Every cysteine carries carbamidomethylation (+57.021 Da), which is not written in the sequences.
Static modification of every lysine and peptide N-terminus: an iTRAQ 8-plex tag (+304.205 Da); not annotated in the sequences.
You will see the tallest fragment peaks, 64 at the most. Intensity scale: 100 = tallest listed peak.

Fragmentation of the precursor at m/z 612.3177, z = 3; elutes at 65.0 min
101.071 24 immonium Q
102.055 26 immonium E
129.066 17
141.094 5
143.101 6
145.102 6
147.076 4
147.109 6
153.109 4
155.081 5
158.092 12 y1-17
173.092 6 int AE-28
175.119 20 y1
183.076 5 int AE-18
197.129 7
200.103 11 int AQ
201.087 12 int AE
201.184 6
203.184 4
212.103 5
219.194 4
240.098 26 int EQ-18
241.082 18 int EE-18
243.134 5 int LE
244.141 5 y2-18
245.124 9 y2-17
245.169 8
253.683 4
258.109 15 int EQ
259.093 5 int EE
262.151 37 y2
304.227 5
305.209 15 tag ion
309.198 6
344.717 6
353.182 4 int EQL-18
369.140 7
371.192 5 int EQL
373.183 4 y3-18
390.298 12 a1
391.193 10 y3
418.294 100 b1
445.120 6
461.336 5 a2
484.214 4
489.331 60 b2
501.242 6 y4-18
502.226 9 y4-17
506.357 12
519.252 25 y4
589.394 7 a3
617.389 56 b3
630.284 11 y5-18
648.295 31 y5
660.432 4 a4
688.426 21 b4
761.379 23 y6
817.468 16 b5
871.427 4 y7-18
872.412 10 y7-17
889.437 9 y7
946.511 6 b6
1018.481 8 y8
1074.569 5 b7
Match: LAQAEEQLEQESR, probability 99%
Cleavages seen: 12 of 12
Neutral mass: 1833.931 Da
Order taken from the database: none

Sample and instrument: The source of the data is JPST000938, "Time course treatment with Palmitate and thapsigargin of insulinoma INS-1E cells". This one is from Rattus rattus. Sample conditions: material: INS-1E insulinoma cells; strain: INS-1E. Peptides were produced with trypsin as the protease. Mass spectrometer LTQ Orbitrap Velos, fragmentation HCD.